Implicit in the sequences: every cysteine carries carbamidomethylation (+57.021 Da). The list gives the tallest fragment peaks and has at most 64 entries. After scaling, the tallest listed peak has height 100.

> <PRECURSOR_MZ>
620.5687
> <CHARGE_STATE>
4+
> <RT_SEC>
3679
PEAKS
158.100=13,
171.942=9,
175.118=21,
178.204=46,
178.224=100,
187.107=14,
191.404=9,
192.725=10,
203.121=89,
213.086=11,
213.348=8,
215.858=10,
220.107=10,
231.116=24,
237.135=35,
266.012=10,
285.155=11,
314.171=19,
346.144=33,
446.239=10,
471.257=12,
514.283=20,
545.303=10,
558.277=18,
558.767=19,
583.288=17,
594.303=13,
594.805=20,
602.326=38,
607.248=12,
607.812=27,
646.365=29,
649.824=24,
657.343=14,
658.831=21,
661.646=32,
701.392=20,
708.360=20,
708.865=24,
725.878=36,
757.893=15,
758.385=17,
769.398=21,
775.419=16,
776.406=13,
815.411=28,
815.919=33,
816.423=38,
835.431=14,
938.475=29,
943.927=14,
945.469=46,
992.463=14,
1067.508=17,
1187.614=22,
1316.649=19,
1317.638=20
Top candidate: VHPNSVHICAVVVEYETK[+114.0429]AGR, probability 90%
PTMs: a diglycine remnant of ubiquitin on K18
Molecular formula: C107H171N33O33S
Theoretical neutral mass: 2478.2438 Da
Precursor error: +0.8 ppm
Source protein: NADPH--cytochrome P450 reductase (POR, P16435)
Position in protein: 464-484
Species: Homo sapiens
Measured neutral mass: 2478.246 Da
Residues whose order the peaks leave open: V1-H2, P3-A10, T17-G20
Ions assigned:
* 237.135 = b2
* 646.365 = y5
* 938.475 = y7
* 607.812 = b11^2
* 175.118 = y1
* 558.277 = b10^2
* 758.385 = y6-NH3
* 1067.508 = y8
* 775.419 = y6
* 657.343 = b12^2

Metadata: The sample originates from Homo sapiens. Sample conditions: strain: HEK293T; material: cells; genotype: mysterin RING finger mutant (H4014N) overexpression; extract: K-ε-GG ubiquitin remnant peptide enrichment. The proteins had been digested by trypsin. Instrument: Orbitrap Fusion Lumos (fragmentation by HCD).